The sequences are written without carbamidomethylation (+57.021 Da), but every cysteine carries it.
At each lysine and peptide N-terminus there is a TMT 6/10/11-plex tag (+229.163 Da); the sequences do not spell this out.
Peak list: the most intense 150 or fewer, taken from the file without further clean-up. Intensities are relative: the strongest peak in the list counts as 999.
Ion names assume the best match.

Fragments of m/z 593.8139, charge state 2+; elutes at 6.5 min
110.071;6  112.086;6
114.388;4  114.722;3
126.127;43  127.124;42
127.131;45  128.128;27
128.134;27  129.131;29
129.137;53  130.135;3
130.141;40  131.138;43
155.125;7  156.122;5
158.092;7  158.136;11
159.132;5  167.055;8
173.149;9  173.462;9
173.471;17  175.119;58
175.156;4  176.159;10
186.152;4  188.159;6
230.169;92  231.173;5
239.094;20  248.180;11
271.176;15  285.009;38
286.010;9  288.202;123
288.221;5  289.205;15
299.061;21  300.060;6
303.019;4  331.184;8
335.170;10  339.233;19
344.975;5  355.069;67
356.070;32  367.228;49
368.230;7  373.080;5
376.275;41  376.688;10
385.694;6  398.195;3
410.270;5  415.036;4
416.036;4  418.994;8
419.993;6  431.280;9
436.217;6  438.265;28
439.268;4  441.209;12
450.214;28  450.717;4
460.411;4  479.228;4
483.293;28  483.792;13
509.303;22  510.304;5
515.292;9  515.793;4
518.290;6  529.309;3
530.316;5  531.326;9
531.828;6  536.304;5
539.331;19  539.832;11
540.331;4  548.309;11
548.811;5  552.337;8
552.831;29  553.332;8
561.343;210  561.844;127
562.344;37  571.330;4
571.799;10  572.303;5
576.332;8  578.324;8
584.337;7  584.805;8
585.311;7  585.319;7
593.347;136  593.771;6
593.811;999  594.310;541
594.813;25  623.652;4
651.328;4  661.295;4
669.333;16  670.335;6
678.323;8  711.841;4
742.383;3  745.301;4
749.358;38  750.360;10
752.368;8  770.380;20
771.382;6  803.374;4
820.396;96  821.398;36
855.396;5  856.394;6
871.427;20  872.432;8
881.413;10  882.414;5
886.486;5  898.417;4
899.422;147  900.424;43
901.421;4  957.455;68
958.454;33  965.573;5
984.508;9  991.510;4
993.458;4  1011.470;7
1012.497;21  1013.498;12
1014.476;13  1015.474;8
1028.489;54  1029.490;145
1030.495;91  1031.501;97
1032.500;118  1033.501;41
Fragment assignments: 175.12 [y1 +R] | 288.20 [y2 +I] | 518.29 [y4 +TE] | 678.32 [y5 +C] | 749.36 [y6 +A] | 820.40 [y7 +A] | 367.23 [b1 +H] | 438.27 [b2 +A] | 509.30 [b3 +A] | 669.33 [b4 +C] | 335.17 [b4²⁺] | 770.38 [b5 +T] | 385.69 [b5²⁺] | 899.42 [b6 +E] | 450.21 [b6²⁺] | 1012.50 [b7 +I] | 158.09 [y1-NH3] | 271.18 [y2-NH3] | 661.30 [y5-NH3] | 803.37 [y7-NH3] | 651.33 [b4-H2O] | 752.37 [b5-H2O] | 376.69 [b5-H2O²⁺] | 881.41 [b6-H2O] | 441.21 [b6-H2O²⁺] | 339.23 [a1] | 410.27 [a2] | 742.38 [a5] | 871.43 [a6] | 984.51 [a7] | 584.81 [precursor-H2O²⁺] | 593.81 [precursor²⁺] | 110.07 [imm H] | 112.09 [imm R-NH3] | 230.17 [tag ion] | 126.13 [tag reporter] | 127.12 [tag reporter] | 127.13 [tag reporter] | 128.13 [tag reporter] | 128.13 [tag reporter] | 129.13 [tag reporter] | 129.14 [tag reporter] | 130.14 [tag reporter] | 130.14 [tag reporter] | 131.14 [tag reporter] | 231.17 [tag ion isotope] | 289.21 [y2 isotope] | 368.23 [b1 isotope] | 439.27 [b2 isotope] | 450.72 [b6²⁺ isotope] | 510.30 [b3 isotope] | 585.31 [precursor-H2O²⁺ isotope] | 594.31 [precursor²⁺ isotope] | 594.81 [precursor²⁺ 2nd isotope] | 670.34 [b4 isotope] | 750.36 [y6 isotope] | 771.38 [b5 isotope] | 821.40 [y7 isotope] | 872.43 [a6 isotope] | 882.41 [b6-H2O isotope] | 900.42 [b6 isotope] | 901.42 [b6 2nd isotope] | 1013.50 [b7 isotope]
Best hit: HAACTEIR - 0.99
PTMs: only the fixed ones; Precursor error: +0.4 ppm; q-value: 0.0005; From protein: Mitochondrial inner membrane protease ATP23 (CTHT_0022430, G0S437); Protein's organism: Chaetomium thermophilum; Residues the ladder does not order: none

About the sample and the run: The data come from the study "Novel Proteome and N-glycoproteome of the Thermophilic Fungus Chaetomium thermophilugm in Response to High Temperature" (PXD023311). Derived from Thermochaetoides thermophila. Recorded for this sample: strain: CGMCC 3.17990; material: mycelium; medium: CCM medium; time: 3 days growth; temperature: 30, 50 and 55 °C mixed in one TMT set; fraction: 12. Cleavage enzyme: trypsin. The peptide ions were fragmented by HCD; the mass spectrometer was Q Exactive Plus.